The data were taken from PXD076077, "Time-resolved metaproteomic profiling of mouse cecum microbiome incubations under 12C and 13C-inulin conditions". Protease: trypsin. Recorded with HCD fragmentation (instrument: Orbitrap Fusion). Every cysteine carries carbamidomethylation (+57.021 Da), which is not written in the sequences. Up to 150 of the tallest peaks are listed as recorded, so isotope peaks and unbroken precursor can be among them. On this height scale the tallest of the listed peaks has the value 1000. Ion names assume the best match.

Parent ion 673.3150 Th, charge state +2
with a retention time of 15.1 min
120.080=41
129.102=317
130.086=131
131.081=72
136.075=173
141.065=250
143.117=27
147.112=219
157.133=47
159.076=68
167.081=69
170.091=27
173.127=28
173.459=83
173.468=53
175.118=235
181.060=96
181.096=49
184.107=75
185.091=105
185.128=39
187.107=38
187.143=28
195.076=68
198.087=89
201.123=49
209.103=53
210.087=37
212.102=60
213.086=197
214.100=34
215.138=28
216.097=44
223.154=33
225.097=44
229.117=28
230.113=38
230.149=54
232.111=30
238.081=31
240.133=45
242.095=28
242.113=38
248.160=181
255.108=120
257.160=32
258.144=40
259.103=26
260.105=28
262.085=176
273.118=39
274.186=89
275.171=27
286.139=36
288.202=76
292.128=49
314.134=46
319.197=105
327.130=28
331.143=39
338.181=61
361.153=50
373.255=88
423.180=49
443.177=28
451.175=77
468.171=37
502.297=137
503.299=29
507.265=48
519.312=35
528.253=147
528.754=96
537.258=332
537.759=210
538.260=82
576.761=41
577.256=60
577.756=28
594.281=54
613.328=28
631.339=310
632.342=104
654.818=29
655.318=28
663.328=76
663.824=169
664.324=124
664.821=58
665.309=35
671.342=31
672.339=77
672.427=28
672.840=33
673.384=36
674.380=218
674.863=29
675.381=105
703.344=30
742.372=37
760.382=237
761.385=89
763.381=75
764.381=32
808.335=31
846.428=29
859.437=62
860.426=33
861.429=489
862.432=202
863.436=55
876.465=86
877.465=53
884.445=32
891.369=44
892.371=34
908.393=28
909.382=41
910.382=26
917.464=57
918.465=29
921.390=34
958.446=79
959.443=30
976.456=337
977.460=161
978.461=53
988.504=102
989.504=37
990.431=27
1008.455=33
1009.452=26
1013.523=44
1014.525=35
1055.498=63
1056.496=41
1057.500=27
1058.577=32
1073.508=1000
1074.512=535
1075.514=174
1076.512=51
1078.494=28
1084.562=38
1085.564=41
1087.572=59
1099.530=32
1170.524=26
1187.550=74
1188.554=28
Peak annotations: y1 at 175.118, y2 at 274.186, y3 at 373.255, y4 at 502.297, y5 at 631.339, y6 at 760.382, y7 at 861.429, y8 at 976.456, y9 at 1073.508, y9(2+) at 537.258, y10 at 1187.550, y10(2+) at 594.281, b2 at 159.076, b3 at 273.118, y2-NH3 at 257.160, y5-H2O at 613.328, y6-H2O at 742.372, y8-H2O at 958.446, y9-H2O at 1055.498, y9-H2O(2+) at 528.253, y10-NH3 at 1170.524, b2-H2O at 141.065, b3-H2O at 255.108, b5-NH3 at 468.171, a2 at 131.081, internal NP-CO at 184.107, internal PD-CO at 185.091, internal TN-H2O at 198.087, internal EV-CO at 201.123, internal NP at 212.102, internal PD at 213.086, internal TN at 216.097, internal EV at 229.117, internal PDT at 314.134, internal NPD at 327.130, internal PDTE at 443.177, y4+i at 503.299, y9-H2O(2+)+i at 528.754, y9(2+)+i at 537.759, y9(2+)+2i at 538.260, y5+i at 632.342, y6+i at 761.385, y7+i at 862.432, y7+2i at 863.436, y8-H2O+i at 959.443, y8+i at 977.460, y8+2i at 978.461, y9-H2O+i at 1056.496, y9-H2O+2i at 1057.500, y9+i at 1074.512, y9+2i at 1075.514, y9+3i at 1076.512, y10+i at 1188.554
Proposed sequence: GTNPDTEEEVVR
Conf.: 0.99
Modified residues: none | Elemental formula: C54H88N16O24 | Monoisotopic mass: 1344.6157 Da | Cleavages seen: 10 of 11 | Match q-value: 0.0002 | Measured neutral mass: 1344.615 Da